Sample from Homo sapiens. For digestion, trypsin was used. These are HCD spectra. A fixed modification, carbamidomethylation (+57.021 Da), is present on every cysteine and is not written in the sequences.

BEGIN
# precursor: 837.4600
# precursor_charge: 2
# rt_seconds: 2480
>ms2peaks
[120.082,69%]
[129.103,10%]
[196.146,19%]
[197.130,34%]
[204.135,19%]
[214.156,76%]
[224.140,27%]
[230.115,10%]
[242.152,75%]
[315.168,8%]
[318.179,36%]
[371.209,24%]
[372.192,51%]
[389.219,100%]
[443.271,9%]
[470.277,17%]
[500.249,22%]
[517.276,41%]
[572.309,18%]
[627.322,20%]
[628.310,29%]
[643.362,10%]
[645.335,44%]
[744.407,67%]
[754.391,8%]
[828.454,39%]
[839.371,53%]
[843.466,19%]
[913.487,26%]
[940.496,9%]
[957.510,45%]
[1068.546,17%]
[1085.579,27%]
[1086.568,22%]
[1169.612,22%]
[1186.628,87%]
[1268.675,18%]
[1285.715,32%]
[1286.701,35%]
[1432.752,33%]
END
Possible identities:
1. QLFVTQNVVQQANGK - 0.99
Chemical formula: C73H120N22O23
Error: +9.4 ppm
Matched intensity: 83%
Bond coverage: 12 of 14
Interpreted peaks:
y2	204.135
y3	318.179
y5	517.276
y6	645.335
y7	744.407
y8	843.466
y9	957.510
y10	1085.579
y11	1186.628
y13	1432.752
b2	242.152
b3	389.219
b11	1285.715
y1-H2O	129.103
y5-NH3	500.249
y6-NH3	628.310
y9-NH3	940.496
y10-NH3	1068.546
y11-NH3	1169.612
b2-H2O	224.140
b3-H2O	371.209
b3-NH3	372.192
b4-H2O	470.277
b5-NH3	572.309
b8-NH3	913.487
b11-NH3	1268.675
a2	214.156
p-H2O²⁺	828.454
internal-TQ	230.115
imm(F)	120.082